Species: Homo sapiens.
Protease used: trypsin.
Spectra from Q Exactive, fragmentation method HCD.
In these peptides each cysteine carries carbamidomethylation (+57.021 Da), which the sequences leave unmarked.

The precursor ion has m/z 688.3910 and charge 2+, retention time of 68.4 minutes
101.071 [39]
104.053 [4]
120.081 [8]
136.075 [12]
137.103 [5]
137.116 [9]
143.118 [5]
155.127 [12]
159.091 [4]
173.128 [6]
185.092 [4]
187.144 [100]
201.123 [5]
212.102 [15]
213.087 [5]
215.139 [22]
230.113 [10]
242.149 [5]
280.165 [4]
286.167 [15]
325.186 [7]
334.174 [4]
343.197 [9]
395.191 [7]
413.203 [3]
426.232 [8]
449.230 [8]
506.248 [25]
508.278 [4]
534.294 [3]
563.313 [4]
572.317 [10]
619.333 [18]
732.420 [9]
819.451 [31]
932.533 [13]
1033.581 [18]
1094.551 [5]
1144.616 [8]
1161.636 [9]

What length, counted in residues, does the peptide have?
A total of 12 residues.

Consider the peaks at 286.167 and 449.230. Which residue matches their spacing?
A gap of 163.063 fits tyrosine (Y), residue mass 163.063.

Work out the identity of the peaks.
155.13: y1+ +K[Label:13C(6)15N(2)]; 286.17: y2+ +M; 449.23: y3+ +Y; 506.25: y4+ +G; 619.33: y5+ +L; 732.42: y6+ +L; 819.45: y7+ +S; 932.53: y8+ +I; 1033.58: y9+ +T; 1161.64: y10+ +Q; 215.14: b2+ +TL; 343.20: b3+ +Q; 137.12: y1-H2O+; 1144.62: y10-NH3+; 572.32: y10-H2O++; 325.19: b3-H2O+; 426.23: b4-H2O+; 187.14: a2+; 173.13: IS-CO internal; 201.12: IS internal; 212.10: QT-H2O internal; 230.11: QT internal; 242.15: LQ internal; 334.17: LGY internal; 101.07: Q immonium; 104.05: M immonium; 136.08: Y immonium

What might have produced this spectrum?
TLQTISLLGYMK[Label:13C(6)15N(2)] - near certain

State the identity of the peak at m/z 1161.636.
At m/z 1161.636 the ion is y10+, which denotes the last 10 residues (QTISLLGYMK), charge 1+.

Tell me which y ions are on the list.
y1, y2, y3, y4, y5, y6, y7, y8, y9 and y10.